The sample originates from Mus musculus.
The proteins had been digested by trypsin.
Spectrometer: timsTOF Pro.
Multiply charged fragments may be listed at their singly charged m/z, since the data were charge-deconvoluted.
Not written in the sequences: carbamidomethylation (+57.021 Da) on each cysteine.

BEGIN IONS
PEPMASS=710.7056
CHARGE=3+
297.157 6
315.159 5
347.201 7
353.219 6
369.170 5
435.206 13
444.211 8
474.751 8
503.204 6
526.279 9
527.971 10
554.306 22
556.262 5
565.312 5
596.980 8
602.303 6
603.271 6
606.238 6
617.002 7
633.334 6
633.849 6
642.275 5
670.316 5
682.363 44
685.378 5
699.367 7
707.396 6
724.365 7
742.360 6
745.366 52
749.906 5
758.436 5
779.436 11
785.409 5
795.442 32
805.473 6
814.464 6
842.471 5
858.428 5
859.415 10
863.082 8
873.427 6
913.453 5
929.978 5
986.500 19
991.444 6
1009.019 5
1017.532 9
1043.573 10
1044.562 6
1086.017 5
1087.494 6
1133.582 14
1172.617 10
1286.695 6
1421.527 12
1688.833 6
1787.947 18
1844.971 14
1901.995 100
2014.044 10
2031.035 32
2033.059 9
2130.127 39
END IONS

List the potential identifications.
VEGGCITKLETFIQEHLR - firm, 99%

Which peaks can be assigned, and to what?
1901.995 y(16)+; 682.363 y(5)+; 795.442 y(6)+; 2031.035 y(17)+; 554.306 y(4)+; 1787.947 y(14)+; 1844.971 y(15)+; 1172.617 y(9)+; 1043.573 y(8)+; 814.464 y(13)++; 1688.833 b(15)-NH3+; 707.396 y(11)++; 913.453 b(16)-NH3++

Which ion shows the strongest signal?
For m/z 1901.995, the assignment is y(16)+: the last 16 residues (GGCITKLETFIQEHLR), charge 1+.

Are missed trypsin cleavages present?
1 skipped, after K8.